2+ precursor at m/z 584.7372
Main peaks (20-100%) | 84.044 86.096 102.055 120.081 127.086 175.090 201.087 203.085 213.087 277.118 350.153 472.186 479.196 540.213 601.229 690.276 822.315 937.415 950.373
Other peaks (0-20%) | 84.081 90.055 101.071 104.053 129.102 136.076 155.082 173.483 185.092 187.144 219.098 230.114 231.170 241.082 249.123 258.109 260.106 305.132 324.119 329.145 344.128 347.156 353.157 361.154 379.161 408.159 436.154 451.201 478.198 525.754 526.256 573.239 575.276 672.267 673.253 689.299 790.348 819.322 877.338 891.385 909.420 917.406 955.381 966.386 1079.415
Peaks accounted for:
y(1) +A 90.055
y(2) +E 219.098
y(3) +Q 347.156
y(4) +M 478.198
y(6) +PD 690.276
y(7) +E 819.322
y(8) +F 966.386
b(2) +AM 203.085
b(3) +F 350.153
b(4) +E 479.196
b(7) +PDM 822.315
b(8) +Q 950.373
b(9) +E 1079.415
y(2)-H2O 201.087
y(3)-H2O 329.145
y(6)-H2O 672.267
a(2) 175.090
a(4) 451.201
internal-PD-CO 185.092
internal-PD 213.087
internal-QE-CO 230.114
internal-FE-CO 249.123
internal-QE 258.109
internal-MQ 260.106
internal-FE 277.118
internal-PDM 344.128
internal-MFE 408.159
internal-PDMQ 472.186
internal-PDMQE 601.229
Imm-E-H2O 84.044
Imm-Q 101.071
Imm-E 102.055
Imm-M 104.053
Imm-F 120.081
Putative peptide: AMFEPDMQEA
Conf.: almost certain
Alternative assignments: nothing close
PTMs: none; Theoretical neutral mass: 1167.4576 Da; Error: +1.9 ppm; Matched intensity: 70%; Measured neutral mass: 1167.460 Da

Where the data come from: Taxon: Homo sapiens. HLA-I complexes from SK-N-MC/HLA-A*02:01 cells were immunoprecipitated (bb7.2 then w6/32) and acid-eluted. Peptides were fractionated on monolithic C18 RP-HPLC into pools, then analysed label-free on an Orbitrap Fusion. Recorded for this sample: run type: fraction series; strain: SK-N-MC expressing HLA-A*02:01; material: cells; health: Ewing sarcoma; treatment: interferon gamma; dose: 100 IU/mL; time: 24 h; extract: HLA class I peptides (bb7.2 immunoprecipitation); fraction: 8. No enzymatic digestion preceded the measurement of these peptides. Peptides were fragmented with HCD and the spectra were recorded on Orbitrap Fusion.